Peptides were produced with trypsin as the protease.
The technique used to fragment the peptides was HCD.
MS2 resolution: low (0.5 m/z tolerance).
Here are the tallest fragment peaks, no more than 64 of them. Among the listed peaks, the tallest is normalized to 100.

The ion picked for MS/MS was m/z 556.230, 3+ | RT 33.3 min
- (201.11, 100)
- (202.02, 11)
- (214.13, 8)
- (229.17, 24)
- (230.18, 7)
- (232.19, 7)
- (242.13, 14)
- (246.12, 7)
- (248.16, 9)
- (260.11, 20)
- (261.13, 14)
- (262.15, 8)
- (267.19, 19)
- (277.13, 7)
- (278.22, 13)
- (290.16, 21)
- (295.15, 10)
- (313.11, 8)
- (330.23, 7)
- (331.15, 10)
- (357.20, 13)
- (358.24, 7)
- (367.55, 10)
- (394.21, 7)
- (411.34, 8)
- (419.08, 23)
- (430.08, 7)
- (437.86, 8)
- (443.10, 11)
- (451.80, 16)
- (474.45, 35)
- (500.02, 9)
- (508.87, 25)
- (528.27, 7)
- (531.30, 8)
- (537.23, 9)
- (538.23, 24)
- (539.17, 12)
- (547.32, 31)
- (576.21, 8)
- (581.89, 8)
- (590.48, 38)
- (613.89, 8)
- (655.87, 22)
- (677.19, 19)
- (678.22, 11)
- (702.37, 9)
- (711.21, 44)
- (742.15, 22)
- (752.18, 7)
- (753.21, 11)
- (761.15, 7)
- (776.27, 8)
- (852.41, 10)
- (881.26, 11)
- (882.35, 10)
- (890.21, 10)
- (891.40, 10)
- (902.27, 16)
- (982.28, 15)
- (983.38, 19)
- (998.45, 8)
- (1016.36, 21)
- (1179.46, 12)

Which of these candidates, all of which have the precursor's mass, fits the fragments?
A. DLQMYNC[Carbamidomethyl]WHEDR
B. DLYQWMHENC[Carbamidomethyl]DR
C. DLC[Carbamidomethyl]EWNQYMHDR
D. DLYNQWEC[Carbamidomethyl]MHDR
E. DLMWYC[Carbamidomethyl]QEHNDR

A: DLQMYNC[Carbamidomethyl]WHEDR. b and y ions matched in the spectrum: 14 for A, 3 for B, 4 for C, 4 for D and 3 for E.

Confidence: high, 99%
Assignments:
201.11  a2
711.21  y10-18(2+) or y10-17(2+)
590.48  y8(2+)
474.45  y10-18(3+)
547.32  b8-18(2+)
508.87  y7(2+)
538.23  y4-18
229.17  b2
419.08  y3
655.87  y9(2+)
742.15  y5
1016.36  y7
290.16  y2
902.27  y6
451.80  y6(2+)
357.20  b3
1179.46  y8
437.86  y9(3+)
776.27  y11(2+)
998.45  y7-18